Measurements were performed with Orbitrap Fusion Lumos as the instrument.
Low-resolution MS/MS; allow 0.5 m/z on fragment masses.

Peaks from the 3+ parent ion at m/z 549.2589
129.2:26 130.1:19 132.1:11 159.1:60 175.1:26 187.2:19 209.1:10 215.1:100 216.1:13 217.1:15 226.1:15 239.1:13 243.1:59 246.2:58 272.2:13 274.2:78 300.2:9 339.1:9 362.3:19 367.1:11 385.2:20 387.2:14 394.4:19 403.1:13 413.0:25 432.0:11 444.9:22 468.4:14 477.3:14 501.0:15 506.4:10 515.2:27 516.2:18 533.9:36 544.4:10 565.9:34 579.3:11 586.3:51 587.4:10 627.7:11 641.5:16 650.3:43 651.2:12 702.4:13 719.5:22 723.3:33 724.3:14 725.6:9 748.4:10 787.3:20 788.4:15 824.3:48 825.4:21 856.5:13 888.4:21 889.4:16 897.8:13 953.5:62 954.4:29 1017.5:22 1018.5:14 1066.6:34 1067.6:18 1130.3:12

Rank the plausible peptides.
IESWLETHAM[Oxidation]QER
Reliability: 0.99

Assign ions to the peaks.
215.1 a2
159.1 imm. W
243.1 b2
650.3 y5
565.9 y9++
175.1 y1
1017.5 y8
444.9 y7++
888.4 y7
787.3 y6
394.4 y6++
1018.5 y8 isotope
702.4 y11++
651.2 y5 isotope
579.3 y4

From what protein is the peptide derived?
(E3-independent) E2 ubiquitin-conjugating enzyme UBE2O (Ube2o, Q6ZPJ3), residues 1139 to 1151.

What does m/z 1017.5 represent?
The m/z 1017.5 peak is y8, meaning the last 8 residues (ETHAMQER), charge 1+.